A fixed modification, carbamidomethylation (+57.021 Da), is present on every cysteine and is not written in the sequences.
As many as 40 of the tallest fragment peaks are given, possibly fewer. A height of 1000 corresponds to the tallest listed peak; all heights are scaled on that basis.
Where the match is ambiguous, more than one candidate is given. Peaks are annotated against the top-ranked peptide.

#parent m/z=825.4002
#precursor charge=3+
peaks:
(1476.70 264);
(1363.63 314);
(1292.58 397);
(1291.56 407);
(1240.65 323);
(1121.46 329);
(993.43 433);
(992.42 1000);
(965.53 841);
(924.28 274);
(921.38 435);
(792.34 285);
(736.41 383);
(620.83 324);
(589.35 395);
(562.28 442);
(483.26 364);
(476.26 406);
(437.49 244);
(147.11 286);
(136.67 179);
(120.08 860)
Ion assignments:
- 147.11: y1
- 562.28: y6
- 792.34: y8
- 921.38: y9
- 992.42: y10
- 1121.46: y11
- 1291.56: y13
- 476.26: b4
- 589.35: b5
- 736.41: b6
- 965.53: b8
- 483.26: b8++
- 1240.65: b11
- 620.83: b11++
- 120.08: imm. F
Suggested sequence: PLHQLFTQFAGLEAEDDGSGDVK
ID confidence: 0.99
Chemical formula: C109H164N28O38 | Calculated mass: 2473.1761 Da | Error: +1.1 ppm | Source protein: 2-oxoglutarate dehydrogenase, mitochondrial (LOC113495459, A0A7E5VP95) | Residues: 338-360 | Protein's organism: Trichoplusia ni | Precursor neutral mass: 2473.179 Da | Residues whose order the peaks leave open: P1-Q4, T7-Q8, F9-A10, G18-V22

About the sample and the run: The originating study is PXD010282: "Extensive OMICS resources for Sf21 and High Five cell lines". Organisms in this study: Spodoptera frugiperda and Trichoplusia ni. Recorded for this sample: strain: High Five; material: cells; extract: tryptic peptides, high pH reversed-phase prefractionated; method: MaxQuant Andromeda peak list, HCD FTMS. Proteins were cut into peptides with trypsin. Note that fragments of known charge are reported as if singly charged.